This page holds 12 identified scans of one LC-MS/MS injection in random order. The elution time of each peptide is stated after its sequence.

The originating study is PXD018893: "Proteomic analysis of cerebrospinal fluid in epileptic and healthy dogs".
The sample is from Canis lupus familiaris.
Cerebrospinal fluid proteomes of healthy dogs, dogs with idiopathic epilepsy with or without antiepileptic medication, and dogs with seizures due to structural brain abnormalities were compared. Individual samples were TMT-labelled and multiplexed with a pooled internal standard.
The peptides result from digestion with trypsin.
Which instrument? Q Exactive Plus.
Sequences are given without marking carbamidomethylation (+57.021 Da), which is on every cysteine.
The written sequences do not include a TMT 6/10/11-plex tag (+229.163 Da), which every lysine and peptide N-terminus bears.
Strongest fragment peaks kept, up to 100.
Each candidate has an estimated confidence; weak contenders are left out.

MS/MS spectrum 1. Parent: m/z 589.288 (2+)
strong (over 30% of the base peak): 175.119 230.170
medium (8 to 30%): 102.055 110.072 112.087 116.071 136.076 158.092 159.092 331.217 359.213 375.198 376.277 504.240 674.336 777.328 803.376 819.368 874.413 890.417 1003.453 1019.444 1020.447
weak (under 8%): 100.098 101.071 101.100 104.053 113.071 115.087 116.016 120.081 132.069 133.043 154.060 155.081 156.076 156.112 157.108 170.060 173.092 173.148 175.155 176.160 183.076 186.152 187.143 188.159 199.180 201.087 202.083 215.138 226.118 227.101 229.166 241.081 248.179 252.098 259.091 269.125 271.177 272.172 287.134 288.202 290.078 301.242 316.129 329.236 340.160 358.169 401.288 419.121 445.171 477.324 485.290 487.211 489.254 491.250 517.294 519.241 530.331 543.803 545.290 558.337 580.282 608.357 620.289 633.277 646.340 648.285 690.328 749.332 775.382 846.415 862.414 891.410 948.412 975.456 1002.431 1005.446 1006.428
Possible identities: {"EWEEAER": "99%"}
Ion assignments: 175.119 = y1+; 230.170 = tag ion; 359.213 = b1+; 803.376 = b4+; 102.055 = Imm-E; 158.092 = y1-NH3+; 674.336 = b3+; 375.198 = y3+; 331.217 = a1+; 819.368 = y6+; 1003.453 = b6+; 112.087 = Imm-R-NH3; 874.413 = b5+; 159.092 = Imm-W; 504.240 = y4+; 545.290 = b2+; 775.382 = a4+; 287.134 = y2-NH3+; 580.282 = parent-H2O++; 646.340 = a3+; 633.277 = y5+; 846.415 = a5+; 358.169 = y3-NH3+; 445.171 = WEE internal; 517.294 = a2+; 157.108 = y1-H2O+; 975.456 = a6+; 487.211 = y4-NH3+
Likely also present: ECEEIIR, charge 2, m/z 589.31; its peaks: 288.202 = y2+; 401.288 = y3+; 519.241 = b2+; 530.331 = y4+; 648.285 = b3+; 777.328 = b4+; 890.417 = b5+
RT (min): 58.8

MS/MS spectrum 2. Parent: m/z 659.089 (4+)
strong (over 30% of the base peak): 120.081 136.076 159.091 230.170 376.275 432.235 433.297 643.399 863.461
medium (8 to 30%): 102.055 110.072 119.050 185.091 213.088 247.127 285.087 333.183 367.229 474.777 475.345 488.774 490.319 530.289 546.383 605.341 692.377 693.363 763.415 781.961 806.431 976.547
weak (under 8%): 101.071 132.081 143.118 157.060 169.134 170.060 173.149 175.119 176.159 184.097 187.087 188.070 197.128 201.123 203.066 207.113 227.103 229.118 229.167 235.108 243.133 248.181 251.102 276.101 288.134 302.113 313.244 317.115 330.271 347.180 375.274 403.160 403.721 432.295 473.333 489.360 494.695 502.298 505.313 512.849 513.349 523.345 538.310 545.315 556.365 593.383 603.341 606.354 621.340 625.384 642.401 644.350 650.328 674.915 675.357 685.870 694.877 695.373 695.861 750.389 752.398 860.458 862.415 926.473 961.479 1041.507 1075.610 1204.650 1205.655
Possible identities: {"HYYIGIVETTWDYASDNK": "99%"}
Ion assignments: 136.076 = Imm-Y; 230.170 = tag ion; 376.275 = y1+; 159.091 = Imm-W; 863.461 = b5+; 432.235 = b5++; 692.377 = y4+; 490.319 = y2+; 693.363 = b3+; 110.072 = Imm-H; 976.547 = b6+; 367.229 = b1+; 530.289 = b2+; 605.341 = y3+; 763.415 = y5+; 102.055 = Imm-E; 488.774 = b6++; 806.431 = b4+; 229.118 = VE internal; 347.180 = b3++; 302.113 = WD internal; 1075.610 = b7+; 502.298 = a2+; 203.066 = SD internal; 695.373 = b10-H2O++ isotope; 403.160 = TWD internal; 538.310 = b7++; 926.473 = y6+; 207.113 = YA-CO internal; 201.123 = VE-CO internal; 694.877 = b10-H2O++; 675.357 = b3-H2O+; 1041.507 = y7+; 644.350 = b9-H2O++; 288.134 = TW internal; 403.721 = b4++; 1205.655 = b8+ isotope; 235.108 = YA internal; 1204.650 = b8+
RT (min): 101.5

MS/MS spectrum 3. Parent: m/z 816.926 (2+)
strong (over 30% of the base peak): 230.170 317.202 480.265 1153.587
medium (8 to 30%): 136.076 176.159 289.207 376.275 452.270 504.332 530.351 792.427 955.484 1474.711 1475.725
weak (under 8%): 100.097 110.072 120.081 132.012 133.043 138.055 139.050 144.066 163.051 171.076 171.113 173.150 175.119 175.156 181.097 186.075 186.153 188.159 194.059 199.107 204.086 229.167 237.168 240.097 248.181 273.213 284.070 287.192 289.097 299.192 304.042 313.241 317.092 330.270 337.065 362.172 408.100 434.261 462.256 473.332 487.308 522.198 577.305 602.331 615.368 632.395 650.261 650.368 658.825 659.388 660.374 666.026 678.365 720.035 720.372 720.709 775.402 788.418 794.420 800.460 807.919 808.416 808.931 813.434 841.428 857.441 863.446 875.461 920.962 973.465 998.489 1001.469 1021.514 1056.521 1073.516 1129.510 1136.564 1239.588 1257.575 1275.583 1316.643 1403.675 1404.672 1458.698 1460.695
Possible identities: {"SYPTYCQQK": "99%"}
Ion assignments: 230.170 = tag ion; 317.202 = b1+; 480.265 = b2+; 1153.587 = y7+; 376.275 = y1+; 452.270 = a2+; 792.427 = y4+; 289.207 = a1+; 955.484 = y5+; 504.332 = y2+; 136.076 = Imm-Y; 632.395 = y3+; 808.416 = parent-NH3++; 807.919 = parent-H2O++; 678.365 = b4+; 133.043 = Imm-C(cam); 841.428 = b5+; 462.256 = b2-H2O+; 1056.521 = y6+; 1316.643 = y8+; 813.434 = a5+; 1001.469 = b6+; 615.368 = y3-NH3+; 181.097 = PT-H2O internal; 577.305 = y7++; 658.825 = y8++; 1136.564 = y7-NH3+; 487.308 = y2-NH3+; 362.172 = YPT internal; 1129.510 = b7+; 1257.575 = b8+; 1239.588 = b8-H2O+; 199.107 = PT internal; 973.465 = a6+; 522.198 = PTYC internal; 171.113 = PT-CO internal; 289.097 = CQ internal; 775.402 = y4-NH3+; 650.261 = PTYCQ internal; 650.368 = a4+
RT (min): 61.6

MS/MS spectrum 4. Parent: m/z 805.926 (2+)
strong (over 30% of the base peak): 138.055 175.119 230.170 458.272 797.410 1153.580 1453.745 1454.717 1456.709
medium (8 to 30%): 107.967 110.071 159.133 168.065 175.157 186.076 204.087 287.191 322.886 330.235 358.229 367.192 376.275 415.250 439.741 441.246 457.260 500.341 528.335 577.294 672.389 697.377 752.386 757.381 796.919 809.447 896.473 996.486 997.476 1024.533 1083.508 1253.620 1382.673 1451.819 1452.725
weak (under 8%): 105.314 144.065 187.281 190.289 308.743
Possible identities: {"GAGISGHSQEPSVR": "99%"}
Ion assignments: 458.272 = y4+; 230.170 = tag ion; 175.119 = y1+; 1153.580 = b10+; 797.410 = parent-NH3++; 441.246 = y4-NH3+; 796.919 = parent-H2O++; 415.250 = b3+; 1083.508 = y10+; 528.335 = b4+; 110.071 = Imm-H; 330.235 = a2+; 287.191 = b1+; 358.229 = b2+; 577.294 = b10++; 996.486 = y9+; 672.389 = b6+; 1253.620 = y12+; 896.473 = b8+; 439.741 = b8-H2O++; 809.447 = b7+; 1024.533 = b9+; 500.341 = a4+
RT (min): 45.1

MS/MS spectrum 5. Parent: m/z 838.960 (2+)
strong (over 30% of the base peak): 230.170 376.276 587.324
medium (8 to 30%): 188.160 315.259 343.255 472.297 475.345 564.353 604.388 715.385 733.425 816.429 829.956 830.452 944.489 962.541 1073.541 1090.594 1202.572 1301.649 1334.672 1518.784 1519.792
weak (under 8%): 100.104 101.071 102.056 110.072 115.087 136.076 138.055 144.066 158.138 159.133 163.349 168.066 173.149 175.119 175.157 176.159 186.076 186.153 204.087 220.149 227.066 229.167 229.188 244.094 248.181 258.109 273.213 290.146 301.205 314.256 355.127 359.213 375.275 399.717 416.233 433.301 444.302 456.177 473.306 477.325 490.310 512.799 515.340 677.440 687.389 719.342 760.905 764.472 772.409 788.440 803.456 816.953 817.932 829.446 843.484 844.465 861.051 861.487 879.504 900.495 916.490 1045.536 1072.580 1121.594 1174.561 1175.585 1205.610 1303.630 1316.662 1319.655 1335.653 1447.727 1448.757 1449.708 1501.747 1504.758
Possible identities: {"IEDQTQEEVK": "99%"}
Ion assignments: 230.170 = tag ion; 587.324 = b3+; 376.276 = y1+; 343.255 = b1+; 475.345 = y2+; 315.259 = a1+; 472.297 = b2+; 1202.572 = b8+; 1090.594 = y7+; 830.452 = parent-NH3++; 1073.541 = b7+; 604.388 = y3+; 715.385 = b4+; 829.956 = parent-H2O++; 1334.672 = y9+; 944.489 = b6+; 816.429 = b5+; 733.425 = y4+; 1301.649 = b9+; 962.541 = y6+; 1205.610 = y8+; 861.487 = y5+; 916.490 = a6+; 444.302 = a2+; 687.389 = a4+; 788.440 = a5+; 101.071 = Imm-Q; 844.465 = y5-NH3+; 1072.580 = y7-H2O+; 1045.536 = a7+; 102.056 = Imm-E; 258.109 = QE internal; 244.094 = DQ internal; 843.484 = y5-H2O+; 1316.662 = y9-H2O+
RT (min): 63.7

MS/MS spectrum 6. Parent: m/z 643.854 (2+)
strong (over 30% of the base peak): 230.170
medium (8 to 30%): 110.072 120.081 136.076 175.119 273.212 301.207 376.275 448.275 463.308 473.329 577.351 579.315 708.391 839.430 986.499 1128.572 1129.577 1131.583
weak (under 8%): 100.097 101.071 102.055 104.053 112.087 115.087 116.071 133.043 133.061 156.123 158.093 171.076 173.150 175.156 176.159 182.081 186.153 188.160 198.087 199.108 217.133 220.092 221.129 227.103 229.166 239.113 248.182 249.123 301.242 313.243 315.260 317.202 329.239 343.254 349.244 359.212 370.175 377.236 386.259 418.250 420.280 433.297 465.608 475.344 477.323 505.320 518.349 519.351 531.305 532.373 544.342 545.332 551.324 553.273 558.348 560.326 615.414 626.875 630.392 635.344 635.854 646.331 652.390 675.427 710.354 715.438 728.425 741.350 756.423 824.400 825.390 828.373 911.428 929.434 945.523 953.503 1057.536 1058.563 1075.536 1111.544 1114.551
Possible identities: {"AFMMNSK": "99%"}
Ion assignments: 230.170 = tag ion; 301.207 = b1+; 376.275 = y1+; 448.275 = b2+; 273.212 = a1+; 579.315 = b3+; 120.081 = Imm-F; 708.391 = y4+; 577.351 = y3+; 986.499 = y6+; 463.308 = y2+; 839.430 = y5+; 710.354 = b4+; 420.280 = a2+; 824.400 = b5+; 551.324 = a3+; 635.344 = parent-NH3++; 911.428 = b6+; 104.053 = Imm-M; 560.326 = y3-NH3+
RT (min): 75.1

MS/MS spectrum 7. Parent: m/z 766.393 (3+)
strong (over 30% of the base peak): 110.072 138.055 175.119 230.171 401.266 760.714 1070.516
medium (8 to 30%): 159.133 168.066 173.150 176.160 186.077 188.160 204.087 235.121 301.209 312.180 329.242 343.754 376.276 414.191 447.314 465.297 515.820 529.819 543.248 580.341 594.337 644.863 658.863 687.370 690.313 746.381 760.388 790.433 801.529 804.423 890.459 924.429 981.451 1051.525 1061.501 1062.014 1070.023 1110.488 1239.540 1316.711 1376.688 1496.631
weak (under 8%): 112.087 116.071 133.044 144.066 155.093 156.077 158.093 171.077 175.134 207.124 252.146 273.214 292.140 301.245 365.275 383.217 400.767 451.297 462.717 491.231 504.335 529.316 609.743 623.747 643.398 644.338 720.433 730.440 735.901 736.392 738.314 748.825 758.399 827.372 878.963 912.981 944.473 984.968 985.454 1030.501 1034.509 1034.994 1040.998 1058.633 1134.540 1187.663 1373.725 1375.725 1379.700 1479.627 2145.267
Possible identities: {"VKDQEEEGPHFCAHR": "90%"}
Ion assignments: 401.266 = b3++; 230.171 = tag ion; 110.072 = Imm-H; 175.119 = y1+; 760.714 = parent-NH3+++; 529.819 = b5++; 690.313 = y5+; 981.451 = y8+; 594.337 = b6++; 804.423 = b10++; 543.248 = y4+; 687.370 = b8++; 658.863 = b7++; 760.388 = parent-H2O+++; 1496.631 = y12+; 1062.014 = b14++; 329.242 = b1+; 924.429 = y7+; 801.529 = b3+; 465.297 = b4++; 1110.488 = y9+; 1239.540 = y10+; 1316.711 = b7+; 414.191 = y6++; 343.754 = b2++; 312.180 = y2+; 235.121 = PH internal; 133.044 = Imm-C(cam); 462.717 = y7++; 827.372 = y6+; 207.124 = PH-CO internal; 383.217 = y3+; 301.245 = a1+; 158.093 = y1-NH3+; 112.087 = Imm-R-NH3; 1187.663 = b6+; 1058.633 = b5+; 491.231 = y8++; 1373.725 = b8+; 1479.627 = y12-NH3+; 984.968 = y14++; 748.825 = y12++; 292.140 = GPH internal; 735.901 = b9++
RT (min): 53.5

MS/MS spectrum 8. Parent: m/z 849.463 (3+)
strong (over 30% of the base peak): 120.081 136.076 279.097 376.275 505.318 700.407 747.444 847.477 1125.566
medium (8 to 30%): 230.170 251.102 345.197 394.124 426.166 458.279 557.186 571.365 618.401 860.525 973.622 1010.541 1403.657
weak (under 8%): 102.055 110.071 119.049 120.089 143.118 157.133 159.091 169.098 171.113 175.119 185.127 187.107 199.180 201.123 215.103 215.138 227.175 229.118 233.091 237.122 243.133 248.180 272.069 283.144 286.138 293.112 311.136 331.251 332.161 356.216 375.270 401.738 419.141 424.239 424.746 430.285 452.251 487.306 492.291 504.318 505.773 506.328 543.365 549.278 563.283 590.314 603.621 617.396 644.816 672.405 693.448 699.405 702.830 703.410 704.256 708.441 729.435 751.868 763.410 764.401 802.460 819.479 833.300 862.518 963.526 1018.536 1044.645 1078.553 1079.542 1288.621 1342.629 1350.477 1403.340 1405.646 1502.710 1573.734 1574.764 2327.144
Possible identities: {"DILEFYDYDVALIELEK": "99%"}
Ion assignments: 136.076 = Imm-Y; 700.407 = b4+; 120.081 = Imm-F; 847.477 = b5+; 747.444 = y4+; 505.318 = y2+; 376.275 = y1+; 1125.566 = b7+; 279.097 = YD internal; 1403.657 = b9+; 860.525 = y5+; 618.401 = y3+; 230.170 = tag ion; 1010.541 = b6+; 394.124 = DYD internal; 571.365 = b3+; 251.102 = YD-CO internal; 557.186 = YDYD internal; 426.166 = FYD internal; 345.197 = b1+; 973.622 = y6+; 458.279 = b2+; 729.435 = y4-H2O+; 243.133 = LE internal; 199.180 = IL-CO internal; 1044.645 = y7+; 227.175 = IL internal; 215.138 = LE-CO internal; 185.127 = AL internal; 283.144 = FY-CO internal; 487.306 = y6++; 187.107 = DV-CO internal; 430.285 = a2+; 819.479 = a5+; 1288.621 = b8+; 157.133 = AL-CO internal; 215.103 = DV internal; 1502.710 = b10+; 356.216 = ILE internal; 286.138 = DVA internal; 311.136 = FY internal; 143.118 = VA-CO internal; 102.055 = Imm-E; 543.365 = a3+; 171.113 = VA internal
RT (min): 130.6

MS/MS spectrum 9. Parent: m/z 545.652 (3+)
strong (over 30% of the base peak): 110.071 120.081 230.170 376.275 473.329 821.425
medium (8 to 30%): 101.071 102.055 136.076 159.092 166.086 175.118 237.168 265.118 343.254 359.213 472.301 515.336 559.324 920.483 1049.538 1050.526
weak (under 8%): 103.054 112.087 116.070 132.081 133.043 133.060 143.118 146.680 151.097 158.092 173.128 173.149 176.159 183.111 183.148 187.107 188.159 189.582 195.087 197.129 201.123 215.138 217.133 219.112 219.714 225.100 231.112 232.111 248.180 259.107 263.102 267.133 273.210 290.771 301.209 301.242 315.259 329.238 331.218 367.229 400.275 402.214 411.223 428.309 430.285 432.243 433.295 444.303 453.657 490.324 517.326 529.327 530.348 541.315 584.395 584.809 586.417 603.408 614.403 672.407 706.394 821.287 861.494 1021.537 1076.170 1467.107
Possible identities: {"EISFDVEIPK": "99%"}
Ion assignments: 473.329 = y2+; 120.081 = Imm-F; 230.170 = tag ion; 821.425 = b5+; 376.275 = y1+; 1049.538 = b7+; 237.168 = y2++; 359.213 = b1+; 102.055 = Imm-E; 559.324 = b3+; 920.483 = b6+; 472.301 = b2+; 201.123 = IS internal; 586.417 = y3+; 541.315 = b3-H2O+; 706.394 = b4+; 444.303 = a2+; 331.218 = a1+; 173.128 = IS-CO internal; 1021.537 = a7+; 263.102 = FD internal; 183.111 = IS-H2O internal
RT (min): 99.0

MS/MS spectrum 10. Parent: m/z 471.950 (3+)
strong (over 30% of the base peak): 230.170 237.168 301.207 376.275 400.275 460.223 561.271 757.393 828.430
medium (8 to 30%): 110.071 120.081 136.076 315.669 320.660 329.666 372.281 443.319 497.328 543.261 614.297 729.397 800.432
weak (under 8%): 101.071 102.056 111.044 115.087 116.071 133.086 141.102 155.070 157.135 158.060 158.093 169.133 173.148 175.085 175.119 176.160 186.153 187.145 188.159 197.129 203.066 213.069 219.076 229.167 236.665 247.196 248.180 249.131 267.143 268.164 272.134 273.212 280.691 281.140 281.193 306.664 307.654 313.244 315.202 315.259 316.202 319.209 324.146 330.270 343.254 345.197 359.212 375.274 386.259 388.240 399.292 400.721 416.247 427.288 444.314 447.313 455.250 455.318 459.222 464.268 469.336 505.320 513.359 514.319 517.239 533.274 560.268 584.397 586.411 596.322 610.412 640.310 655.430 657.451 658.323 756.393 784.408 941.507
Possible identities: {"DDTPVALPK": "99%"}
Ion assignments: 561.271 = b3+; 230.170 = tag ion; 376.275 = y1+; 757.393 = b5+; 237.168 = y2++; 828.430 = b6+; 460.223 = b2+; 543.261 = b3-H2O+; 729.397 = a5+; 800.432 = a6+; 533.274 = a3+; 657.451 = y4+; 345.197 = b1+; 169.133 = PV-CO internal; 658.323 = b4+; 640.310 = b4-H2O+; 586.411 = y3+; 197.129 = PV internal; 427.288 = y6++; 941.507 = b7+; 268.164 = PVA internal; 455.318 = y2-H2O+
RT (min): 74.7

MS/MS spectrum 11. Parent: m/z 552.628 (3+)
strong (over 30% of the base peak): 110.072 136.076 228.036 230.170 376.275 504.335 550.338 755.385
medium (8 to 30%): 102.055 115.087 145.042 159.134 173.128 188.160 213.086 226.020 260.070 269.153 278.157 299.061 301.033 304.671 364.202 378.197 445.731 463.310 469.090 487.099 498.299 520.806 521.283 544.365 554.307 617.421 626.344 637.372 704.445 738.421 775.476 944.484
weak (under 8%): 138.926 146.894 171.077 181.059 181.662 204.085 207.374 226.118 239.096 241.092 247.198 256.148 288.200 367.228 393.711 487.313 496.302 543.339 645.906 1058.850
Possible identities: {"HTSAEYTSSSK": "99%"}
Ion assignments: 230.170 = tag ion; 136.076 = Imm-Y; 376.275 = y1+; 755.385 = b5+; 110.072 = Imm-H; 550.338 = y3+; 463.310 = y2+; 637.372 = y4+; 378.197 = b5++; 102.055 = Imm-E; 626.344 = b4+; 269.153 = b3-H2O++; 738.421 = y5+; 304.671 = b4-H2O++; 278.157 = b3++; 367.228 = b1+
RT (min): 43.5

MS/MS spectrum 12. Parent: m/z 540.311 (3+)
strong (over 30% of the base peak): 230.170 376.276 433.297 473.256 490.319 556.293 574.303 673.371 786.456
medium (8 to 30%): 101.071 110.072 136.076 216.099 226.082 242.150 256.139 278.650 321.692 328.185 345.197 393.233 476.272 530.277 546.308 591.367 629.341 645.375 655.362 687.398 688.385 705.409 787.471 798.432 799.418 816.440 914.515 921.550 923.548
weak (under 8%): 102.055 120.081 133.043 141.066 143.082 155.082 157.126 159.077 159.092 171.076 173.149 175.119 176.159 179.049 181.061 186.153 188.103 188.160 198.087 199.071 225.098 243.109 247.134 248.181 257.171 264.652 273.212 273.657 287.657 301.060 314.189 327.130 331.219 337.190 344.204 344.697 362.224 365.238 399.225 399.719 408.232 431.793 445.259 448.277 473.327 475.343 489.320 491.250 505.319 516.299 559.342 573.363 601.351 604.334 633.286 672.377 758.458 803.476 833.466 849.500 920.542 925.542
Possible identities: {"DQTVLQNTGGK": "99%"}
Ion assignments: 574.303 = b3+; 673.371 = b4+; 490.319 = y3+; 230.170 = tag ion; 376.276 = y1+; 433.297 = y2+; 786.456 = b5+; 556.293 = b3-H2O+; 473.256 = b2+; 705.409 = y5+; 591.367 = y4+; 645.375 = a4+; 101.071 = Imm-Q; 345.197 = b1+; 688.385 = y5-NH3+; 546.308 = a3+; 914.515 = b6+; 687.398 = y5-H2O+; 242.150 = LQ internal; 655.362 = b4-H2O+; 216.099 = NT internal; 816.440 = y6-NH3+; 243.109 = QN internal; 445.259 = a2+; 758.458 = a5+; 198.087 = NT-H2O internal; 188.103 = NT-CO internal; 344.697 = y5-NH3++; 408.232 = y6-H2O++; 159.077 = TG internal; 344.204 = y5-H2O++; 833.466 = y6+; 141.066 = TG-H2O internal
RT (min): 62.2